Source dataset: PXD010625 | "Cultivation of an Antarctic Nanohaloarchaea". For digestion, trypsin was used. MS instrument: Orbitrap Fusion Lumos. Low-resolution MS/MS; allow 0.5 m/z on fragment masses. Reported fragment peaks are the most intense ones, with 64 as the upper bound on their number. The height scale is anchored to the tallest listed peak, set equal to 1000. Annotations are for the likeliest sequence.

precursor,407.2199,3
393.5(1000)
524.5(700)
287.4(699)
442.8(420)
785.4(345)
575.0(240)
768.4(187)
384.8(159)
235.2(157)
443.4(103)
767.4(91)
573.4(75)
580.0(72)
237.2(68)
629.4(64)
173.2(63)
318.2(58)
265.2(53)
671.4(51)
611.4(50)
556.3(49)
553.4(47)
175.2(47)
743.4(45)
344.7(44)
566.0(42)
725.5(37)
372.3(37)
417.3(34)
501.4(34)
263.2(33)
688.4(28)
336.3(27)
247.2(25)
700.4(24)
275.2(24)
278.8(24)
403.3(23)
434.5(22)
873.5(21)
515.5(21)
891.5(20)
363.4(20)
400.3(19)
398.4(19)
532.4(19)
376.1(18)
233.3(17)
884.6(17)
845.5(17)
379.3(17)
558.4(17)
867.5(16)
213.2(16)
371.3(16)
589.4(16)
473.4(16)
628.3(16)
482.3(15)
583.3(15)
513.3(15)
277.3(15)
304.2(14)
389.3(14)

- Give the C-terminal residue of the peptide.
  It is arginine (R).

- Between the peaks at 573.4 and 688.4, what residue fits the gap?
  The difference is 115.0, which corresponds to aspartate (D), residue mass 115.0.

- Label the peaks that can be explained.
  b2 = 173.2, y1 = 175.2, y4++ = 287.4, b3-H2O = 318.2, b3 = 336.3, y6++ = 393.5, b4-H2O = 417.3, y7++ = 442.8, y8++ = 524.5, y4-NH3 = 556.3, y4 = 573.4, y9++ = 575.0, b6-H2O = 629.4, y5 = 688.4, y6-H2O = 767.4, y6-NH3 = 768.4, y6 = 785.4

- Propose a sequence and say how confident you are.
  ATYVPDLRER - 99%